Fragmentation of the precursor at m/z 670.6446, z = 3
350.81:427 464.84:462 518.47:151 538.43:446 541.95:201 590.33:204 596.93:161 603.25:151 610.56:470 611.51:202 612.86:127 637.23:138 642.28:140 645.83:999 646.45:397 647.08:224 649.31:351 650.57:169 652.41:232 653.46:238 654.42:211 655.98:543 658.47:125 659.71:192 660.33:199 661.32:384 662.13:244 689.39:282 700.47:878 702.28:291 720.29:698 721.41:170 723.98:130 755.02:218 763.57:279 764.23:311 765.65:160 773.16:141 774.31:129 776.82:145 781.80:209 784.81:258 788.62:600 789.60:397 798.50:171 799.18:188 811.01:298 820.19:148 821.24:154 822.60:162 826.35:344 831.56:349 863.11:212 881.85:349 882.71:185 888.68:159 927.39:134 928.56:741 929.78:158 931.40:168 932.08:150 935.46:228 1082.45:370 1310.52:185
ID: GEVESFASQFPMPGLEER - 99%
Molecular formula: C88H132N22O30S; Monoisotopic mass: 2008.9200 Da; Error: -4.0 ppm; Bond coverage: 10 of 17; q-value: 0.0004; Residues the ladder does not order: G1-V3, S8-Q9, G14-R18
Identified fragments: {"y11^2+": 645.83, "y6": 700.47, "y8": 928.56, "b7": 720.29, "b12^2+": 655.98, "y8^2+": 464.84, "y9^2+": 538.43, "y6^2+": 350.81, "b10": 1082.45, "b6": 649.31, "y7": 831.56, "b7-18": 702.28, "b9": 935.46, "y13^2+": 755.02, "y15^2+": 863.11, "b11^2+": 590.33, "b10^2+": 541.95, "b12": 1310.52, "y14^2+": 798.50, "b7 M+1": 721.41, "y5": 603.25, "b14-18^2+": 723.98}

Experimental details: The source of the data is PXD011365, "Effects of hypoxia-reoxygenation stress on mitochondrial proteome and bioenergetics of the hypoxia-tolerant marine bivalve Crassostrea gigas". Species of origin: Magallana gigas. The sample: material: gill mitochondria. The peptides come from proteins digested with trypsin. Spectra were acquired by CID fragmentation. Fragment m/z values are accurate only to about 0.5.